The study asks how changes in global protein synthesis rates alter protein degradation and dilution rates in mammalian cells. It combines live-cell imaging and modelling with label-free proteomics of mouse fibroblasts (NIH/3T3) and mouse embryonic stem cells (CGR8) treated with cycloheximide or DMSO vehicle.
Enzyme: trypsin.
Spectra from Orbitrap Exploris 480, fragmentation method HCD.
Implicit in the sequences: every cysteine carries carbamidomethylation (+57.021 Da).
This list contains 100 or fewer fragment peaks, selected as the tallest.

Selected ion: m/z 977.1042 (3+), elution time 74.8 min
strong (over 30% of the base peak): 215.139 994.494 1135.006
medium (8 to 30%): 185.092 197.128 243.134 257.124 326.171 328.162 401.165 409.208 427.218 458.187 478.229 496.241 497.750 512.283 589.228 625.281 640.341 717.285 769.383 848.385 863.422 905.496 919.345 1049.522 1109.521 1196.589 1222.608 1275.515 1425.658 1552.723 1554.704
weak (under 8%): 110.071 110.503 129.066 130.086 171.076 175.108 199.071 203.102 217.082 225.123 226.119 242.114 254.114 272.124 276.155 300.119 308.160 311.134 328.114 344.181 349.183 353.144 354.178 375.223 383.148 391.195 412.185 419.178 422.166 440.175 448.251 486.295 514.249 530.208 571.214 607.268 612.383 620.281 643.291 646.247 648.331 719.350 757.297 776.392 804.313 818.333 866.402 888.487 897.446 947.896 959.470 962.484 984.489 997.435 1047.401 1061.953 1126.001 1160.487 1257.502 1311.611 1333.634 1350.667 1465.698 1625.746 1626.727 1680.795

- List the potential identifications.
  - EITTSEPGSSEMGASDQLDPQEGAHVEK (confidence 99%)

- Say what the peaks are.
  110.071 immonium H, 129.066 internal GA, 130.086 y1-NH3, 175.108 internal TT-CO, 185.092 internal TT-H2O, 199.071 internal SE-H2O, 203.102 internal TT, 215.139 a2, 217.082 internal SE, 225.123 b2-H2O, 226.119 internal PQ, 242.114 internal PGS, 243.134 b2, 276.155 y2, 326.171 b3-H2O, 344.181 b3, 375.223 y3, 412.185 internal PQEG, 419.178 internal TTSE, 427.218 b4-H2O, 458.187 internal PGSSE, 497.750 y9++, 512.283 y4, 514.249 b5-H2O, 589.228 internal PGSSEM, 620.281 internal PQEGAH, 640.341 y6, 643.291 b6-H2O, 769.383 y7, 897.446 y8, 994.494 y9, 1109.521 y10, 1126.001 y22-H2O++, 1135.006 y22++, 1222.608 y11, 1333.634 y12-NH3, 1350.667 y12, 1465.698 y13, 1552.723 y14, 1680.795 y16
Probable co-eluting peptide: AANAAENDFSVSQAEVSSR/2 at m/z 976.95, with 257.124 b3, 328.162 b4, 349.183 y3, 448.251 y4, 648.331 y6, 776.392 y7, 863.422 y8, 962.484 y9, 1049.522 y10, 1196.589 y11, 1311.611 y12, 1425.658 y13, 1554.704 y14, 1625.746 y15